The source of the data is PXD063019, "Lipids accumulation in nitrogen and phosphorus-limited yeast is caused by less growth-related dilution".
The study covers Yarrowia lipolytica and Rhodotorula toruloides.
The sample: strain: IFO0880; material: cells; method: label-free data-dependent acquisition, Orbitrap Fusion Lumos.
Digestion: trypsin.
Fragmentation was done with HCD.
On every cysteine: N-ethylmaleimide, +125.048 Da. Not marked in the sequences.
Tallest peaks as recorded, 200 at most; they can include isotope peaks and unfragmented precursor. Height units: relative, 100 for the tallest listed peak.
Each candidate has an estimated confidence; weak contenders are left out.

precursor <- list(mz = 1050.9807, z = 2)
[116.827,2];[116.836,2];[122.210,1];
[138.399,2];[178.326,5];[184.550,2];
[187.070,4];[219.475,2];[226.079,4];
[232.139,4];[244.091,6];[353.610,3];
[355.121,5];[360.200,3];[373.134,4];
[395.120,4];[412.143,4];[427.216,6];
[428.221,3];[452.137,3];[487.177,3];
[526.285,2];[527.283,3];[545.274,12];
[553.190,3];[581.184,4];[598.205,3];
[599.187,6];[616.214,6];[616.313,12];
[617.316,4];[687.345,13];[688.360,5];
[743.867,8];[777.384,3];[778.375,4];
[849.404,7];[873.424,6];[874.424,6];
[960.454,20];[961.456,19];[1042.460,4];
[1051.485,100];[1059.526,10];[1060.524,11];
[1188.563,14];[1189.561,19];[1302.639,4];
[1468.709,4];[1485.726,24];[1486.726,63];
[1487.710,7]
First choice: ENEGGEPSIEVSWAAGGAQGR
Conf.: near certain, 99%
Alternatives: -
Mods: none | Elemental formula: C87H133N27O34 | Monoisotopic mass: 2099.9508 Da | Observed mass: 2099.947 Da | Order not fixed by the main ion series: E1-N2, P7-I9, G16-A18, G20-R21
Explained peaks: {"1485.726": "y15", "960.454": "y10", "1189.561": "y12 iso1", "961.456": "y10 iso1", "1188.563": "y12", "687.345": "y8", "616.313": "y7", "545.274": "y6", "1060.524": "y11 iso1", "1059.526": "y11", "616.214": "b6", "873.424": "y9", "427.216": "int(EPSI)", "599.187": "b6-NH3", "244.091": "b2", "874.424": "y9 iso1", "355.121": "b3-H2O", "373.134": "b3", "1468.709": "y15-NH3", "1042.460": "p-NH3^2", "226.079": "b2-H2O", "412.143": "b4-H2O", "232.139": "y2", "187.070": "int(EG)", "617.316": "y7 iso1", "487.177": "b5", "598.205": "b6-H2O", "428.221": "int(EPSI) iso1", "360.200": "y3", "526.285": "int(PSIEV)"}